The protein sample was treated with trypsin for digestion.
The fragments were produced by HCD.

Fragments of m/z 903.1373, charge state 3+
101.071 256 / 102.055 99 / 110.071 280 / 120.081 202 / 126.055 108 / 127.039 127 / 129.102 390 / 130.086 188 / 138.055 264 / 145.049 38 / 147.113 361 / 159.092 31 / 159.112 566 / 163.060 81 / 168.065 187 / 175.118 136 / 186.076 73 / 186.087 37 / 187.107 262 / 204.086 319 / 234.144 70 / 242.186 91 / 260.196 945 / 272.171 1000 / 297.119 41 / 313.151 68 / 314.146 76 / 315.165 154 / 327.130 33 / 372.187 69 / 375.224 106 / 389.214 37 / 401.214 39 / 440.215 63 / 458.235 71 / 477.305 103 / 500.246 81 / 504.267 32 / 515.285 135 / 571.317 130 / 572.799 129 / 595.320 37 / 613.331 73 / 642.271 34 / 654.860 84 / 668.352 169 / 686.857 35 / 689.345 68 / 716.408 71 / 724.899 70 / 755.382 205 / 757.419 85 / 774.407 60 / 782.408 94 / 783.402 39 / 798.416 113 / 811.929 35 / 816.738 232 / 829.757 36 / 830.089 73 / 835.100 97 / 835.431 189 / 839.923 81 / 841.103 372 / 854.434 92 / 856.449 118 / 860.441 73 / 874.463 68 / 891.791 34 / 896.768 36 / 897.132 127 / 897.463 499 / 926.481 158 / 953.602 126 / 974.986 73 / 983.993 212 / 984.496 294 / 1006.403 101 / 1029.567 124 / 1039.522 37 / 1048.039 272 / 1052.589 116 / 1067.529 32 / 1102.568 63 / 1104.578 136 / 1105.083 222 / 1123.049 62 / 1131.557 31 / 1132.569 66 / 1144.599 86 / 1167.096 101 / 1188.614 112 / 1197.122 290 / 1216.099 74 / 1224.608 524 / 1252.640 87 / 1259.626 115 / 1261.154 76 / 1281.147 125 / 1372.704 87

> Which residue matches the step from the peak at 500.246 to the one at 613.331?
The spacing comes out at 113.085. That corresponds to leucine or isoleucine (L/I), residue mass 113.084.

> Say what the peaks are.
| m/z | ion |
|---|---|
| 147.113 | y1 +K |
| 260.196 | y2 +L |
| 375.224 | y3 +D |
| 504.267 | y4 +E |
| 689.345 | y6 +GQ |
| 1029.567 | y9 +ALR |
| 515.285 | y9++ |
| 1144.599 | y10 +D |
| 572.799 | y10++ |
| 1259.626 | y11 +D |
| 1372.704 | y12 +L |
| 686.857 | y12++ |
| 755.382 | y13++ +H |
| 811.929 | y14++ +L |
| 926.481 | y16++ +TQ |
| 983.993 | y17++ +D |
| 1048.039 | y18++ +K |
| 1104.578 | y19++ +L |
| 1197.122 | y21++ +GQ |
| 798.416 | y21+++ |
| 1261.154 | y22++ +Q |
| 841.103 | y22+++ |
| 187.107 | b2 +SV |
| 315.165 | b3 +Q |
| 372.187 | b4 +G |
| 500.246 | b5 +Q |
| 613.331 | b6 +L |
| 856.449 | b8 +KD |
| 668.352 | b12++ |
| 724.899 | b13++ +L |
| 782.408 | b14++ +D |
| 839.923 | b15++ +D |
| 1102.568 | b20++ |
| 1167.096 | b21++ +E |
| 1224.608 | b22++ +D |
| 1281.147 | b23++ +L |
| 129.102 | y1-H2O |
| 130.086 | y1-NH3 |
| 242.186 | y2-H2O |
| 974.986 | y17-H2O++ |
| 1039.522 | y18-NH3++ |
| 1188.614 | y21-NH3++ |
| 1252.640 | y22-NH3++ |
| 595.320 | b6-H2O |
| 1216.099 | b22-NH3++ |
| 159.112 | a2 |
| 897.132 | precursor-H2O+++ |
| 897.463 | precursor-NH3+++ |
| 186.087 | internal QG |
| 314.146 | internal QGQ |
| 101.071 | Q immonium |
| 102.055 | E immonium |
| 110.071 | H immonium |
| 984.496 | y17++ iso1 |
| 1105.083 | y19++ iso1 |

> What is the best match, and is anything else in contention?
SVQGQLKDTQLHLDDALRGQEDLK
Estimated probability: 0.99